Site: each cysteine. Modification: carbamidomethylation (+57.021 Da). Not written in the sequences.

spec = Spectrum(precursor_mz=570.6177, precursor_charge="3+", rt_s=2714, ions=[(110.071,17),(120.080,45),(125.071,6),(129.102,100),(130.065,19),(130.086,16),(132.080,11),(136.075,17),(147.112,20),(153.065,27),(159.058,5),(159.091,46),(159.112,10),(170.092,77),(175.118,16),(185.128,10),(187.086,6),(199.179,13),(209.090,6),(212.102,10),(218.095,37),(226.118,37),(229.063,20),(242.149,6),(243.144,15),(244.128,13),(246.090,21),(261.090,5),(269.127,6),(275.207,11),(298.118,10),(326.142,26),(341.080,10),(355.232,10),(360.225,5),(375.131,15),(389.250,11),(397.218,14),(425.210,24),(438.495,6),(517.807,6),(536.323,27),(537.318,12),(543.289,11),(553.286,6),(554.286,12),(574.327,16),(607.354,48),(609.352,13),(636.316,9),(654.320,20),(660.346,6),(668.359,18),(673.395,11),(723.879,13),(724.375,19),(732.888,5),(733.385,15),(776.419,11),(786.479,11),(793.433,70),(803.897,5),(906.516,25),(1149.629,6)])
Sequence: NMEWDKIWAFNKK
Assignment confidence: 99%
Also possible: none found
Mods: none | Chemical formula: C80H116N20O20S | Calculated monoisotopic mass: 1708.8395 Da | Mass error: -4.8 ppm | Bond coverage: 11 of 12 | Species: Homo sapiens | Neutral mass: 1708.831 Da
Explained peaks: 147.112 (y1), 275.207 (y2), 389.250 (y3), 536.323 (y4), 607.354 (y5), 793.433 (y6), 397.218 (y6²⁺), 906.516 (y7), 517.807 (y8²⁺), 1149.629 (y9), 668.359 (y10²⁺), 732.888 (y11²⁺), 246.090 (b2), 375.131 (b3), 129.102 (y1-H2O), 130.086 (y1-NH3), 723.879 (y11-H2O²⁺), 724.375 (y11-NH3²⁺), 229.063 (b2-NH3), 218.095 (a2), 243.144 (int NK), 244.128 (int DK), 261.090 (int ME), 543.289 (int WDKI), 120.080 (imm F), 159.091 (imm W)

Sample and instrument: The sample was taken from Homo sapiens. These are HCD spectra.